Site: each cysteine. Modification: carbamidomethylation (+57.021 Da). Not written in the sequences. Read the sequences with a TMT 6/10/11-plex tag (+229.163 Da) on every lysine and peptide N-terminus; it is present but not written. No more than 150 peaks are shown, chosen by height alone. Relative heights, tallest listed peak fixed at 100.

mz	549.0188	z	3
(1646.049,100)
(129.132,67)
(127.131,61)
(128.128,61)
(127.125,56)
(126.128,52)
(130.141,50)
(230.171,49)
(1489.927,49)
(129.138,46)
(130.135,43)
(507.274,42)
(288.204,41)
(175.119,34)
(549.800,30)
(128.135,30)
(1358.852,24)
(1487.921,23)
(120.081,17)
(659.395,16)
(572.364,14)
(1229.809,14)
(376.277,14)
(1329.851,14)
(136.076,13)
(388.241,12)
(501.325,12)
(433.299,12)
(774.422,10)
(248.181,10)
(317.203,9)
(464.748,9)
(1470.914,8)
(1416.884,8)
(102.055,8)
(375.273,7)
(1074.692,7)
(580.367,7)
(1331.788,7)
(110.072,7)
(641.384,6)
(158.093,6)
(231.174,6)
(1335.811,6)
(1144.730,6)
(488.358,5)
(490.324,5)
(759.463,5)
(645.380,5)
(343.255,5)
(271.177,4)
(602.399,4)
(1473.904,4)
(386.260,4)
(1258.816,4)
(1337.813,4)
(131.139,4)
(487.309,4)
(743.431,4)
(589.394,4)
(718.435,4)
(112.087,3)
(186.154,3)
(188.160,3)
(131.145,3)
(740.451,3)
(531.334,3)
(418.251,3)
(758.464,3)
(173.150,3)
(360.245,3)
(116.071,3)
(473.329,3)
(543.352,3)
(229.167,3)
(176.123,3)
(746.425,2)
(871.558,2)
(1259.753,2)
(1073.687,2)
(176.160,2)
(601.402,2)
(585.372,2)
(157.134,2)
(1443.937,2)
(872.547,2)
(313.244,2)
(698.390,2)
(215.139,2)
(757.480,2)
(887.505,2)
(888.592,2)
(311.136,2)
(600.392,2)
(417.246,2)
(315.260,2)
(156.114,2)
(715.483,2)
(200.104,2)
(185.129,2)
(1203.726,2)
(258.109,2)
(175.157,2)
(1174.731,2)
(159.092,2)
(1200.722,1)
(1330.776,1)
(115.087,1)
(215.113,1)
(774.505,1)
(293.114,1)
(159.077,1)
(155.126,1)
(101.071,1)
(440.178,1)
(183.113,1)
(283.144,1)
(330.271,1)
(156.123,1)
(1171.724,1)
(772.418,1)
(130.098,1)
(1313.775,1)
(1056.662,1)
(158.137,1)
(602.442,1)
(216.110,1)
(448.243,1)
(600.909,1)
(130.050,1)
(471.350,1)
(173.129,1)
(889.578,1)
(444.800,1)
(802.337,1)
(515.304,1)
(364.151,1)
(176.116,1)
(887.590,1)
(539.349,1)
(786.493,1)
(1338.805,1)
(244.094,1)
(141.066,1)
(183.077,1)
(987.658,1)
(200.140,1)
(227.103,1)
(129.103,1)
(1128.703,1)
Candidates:
- SALASVIKELR: 99%
Formula: C68[13C]8H135N17[15N]2O20
Monoisotopic mass: 1644.0340 Da
Explained intensity: 54%
From protein: Intraflagellar transport protein 81 homolog (IFT81, Q8WYA0)
Protein positions: 502-512
Order not shown by the fragments: none
Ion assignments:
102.055  imm E
112.087  imm R-NH3
126.128  reporter
127.125  reporter
127.131  reporter
128.128  reporter
128.135  reporter
129.132  reporter
129.138  reporter
130.135  reporter
130.141  reporter
131.139  reporter
131.145  reporter
158.093  y1-NH3
175.119  y1
176.123  y1+i
230.171  cleaved tag
231.174  cleaved tag+i
271.177  y2-NH3
288.204  y2
317.203  b1
360.245  a2
388.241  b2
417.246  y3
473.329  a3
501.325  b3
572.364  b4
600.392  int(IKE)
641.384  b5-H2O
659.395  b5
740.451  b6-H2O
757.480  y4-NH3
758.464  b6
774.505  y4
887.590  y5
1056.662  y7-NH3
1073.687  y7
1144.730  y8

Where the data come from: Sample: Homo sapiens. Recorded for this sample: strain: iPSC line with NKX2-1 GFP and SFTPC tdTomato reporters; material: iPSC-derived alveolar epithelial type 2 cells; genotype: doxycycline-inducible KRAS G12D in AAVS1; extract: whole proteome; tmt mix: doxycycline vs vehicle. enzyme=trypsin. Instrument: Q Exactive HF-X. Fragments with a clear isotope pattern were recalculated as singly charged ions.